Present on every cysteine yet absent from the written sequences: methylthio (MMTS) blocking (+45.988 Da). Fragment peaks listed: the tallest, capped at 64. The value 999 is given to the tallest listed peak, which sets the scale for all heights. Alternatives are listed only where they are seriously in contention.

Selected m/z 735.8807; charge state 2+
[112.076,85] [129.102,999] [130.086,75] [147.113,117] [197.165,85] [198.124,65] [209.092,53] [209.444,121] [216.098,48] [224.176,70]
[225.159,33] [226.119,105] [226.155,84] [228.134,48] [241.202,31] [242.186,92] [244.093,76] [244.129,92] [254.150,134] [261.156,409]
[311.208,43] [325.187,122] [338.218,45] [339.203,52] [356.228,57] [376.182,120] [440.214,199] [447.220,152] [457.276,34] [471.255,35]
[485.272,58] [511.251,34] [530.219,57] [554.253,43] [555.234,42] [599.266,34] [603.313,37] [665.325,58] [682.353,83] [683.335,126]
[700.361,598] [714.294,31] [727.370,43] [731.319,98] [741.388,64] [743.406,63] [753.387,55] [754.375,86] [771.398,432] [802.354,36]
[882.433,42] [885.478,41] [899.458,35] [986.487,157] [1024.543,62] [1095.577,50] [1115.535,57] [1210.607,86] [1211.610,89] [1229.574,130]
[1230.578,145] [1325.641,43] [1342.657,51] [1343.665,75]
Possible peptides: {"KLNESQAPK[+27.9949]ADNK": "high"}
PTMs: formylation on K9
Calculated mass: 1469.7474 Da
Intensity explained: 84%
Bond coverage: 12 of 12
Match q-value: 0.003
Protein's organism: Staphylococcus aureus
Observed mass: 1469.747 Da
Residues the ladder does not order: none
Assigned peaks: 147.113 -> y1; 261.156 -> y2; 376.182 -> y3; 447.220 -> y4; 603.313 -> y5; 899.458 -> y8; 986.487 -> y9; 1115.535 -> y10; 1229.574 -> y11; 1342.657 -> y12; 242.186 -> b2; 356.228 -> b3; 485.272 -> b4; 700.361 -> b6; 771.398 -> b7; 1024.543 -> b9; 1095.577 -> b10; 1210.607 -> b11; 129.102 -> y1-18; 130.086 -> y1-17; 244.129 -> y2-17; 882.433 -> y8-17; 1325.641 -> y12-17; 224.176 -> b2-18; 225.159 -> b2-17; 338.218 -> b3-18; 339.203 -> b3-17; 682.353 -> b6-18; 683.335 -> b6-17; 753.387 -> b7-18; 754.375 -> b7-17; 457.276 -> a4; 743.406 -> a7; 727.370 -> prec-17^2; 216.098 -> internal SQ; 226.155 -> internal PK[+27.9949]-28; 228.134 -> internal LN; 244.093 -> internal NE; 254.150 -> internal PK[+27.9949]; 325.187 -> internal APK[+27.9949]; 440.214 -> internal PK[+27.9949]AD; 554.253 -> internal PK[+27.9949]ADN; 1211.610 -> b11 isotope; 1230.578 -> y11 isotope; 1343.665 -> y12 isotope

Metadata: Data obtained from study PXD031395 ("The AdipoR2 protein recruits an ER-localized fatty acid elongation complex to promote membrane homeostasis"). The study covers Caenorhabditis elegans and Homo sapiens. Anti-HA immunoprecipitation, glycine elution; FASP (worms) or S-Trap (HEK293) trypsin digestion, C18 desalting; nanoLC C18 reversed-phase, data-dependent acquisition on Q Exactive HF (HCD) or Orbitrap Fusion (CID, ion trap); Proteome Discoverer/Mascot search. Experimental condition: strain: HEK293; material: cells; extract: anti-HA immunoprecipitate; method: Q Exactive HF, HCD. Enzyme: trypsin. The method of fragmentation was HCD.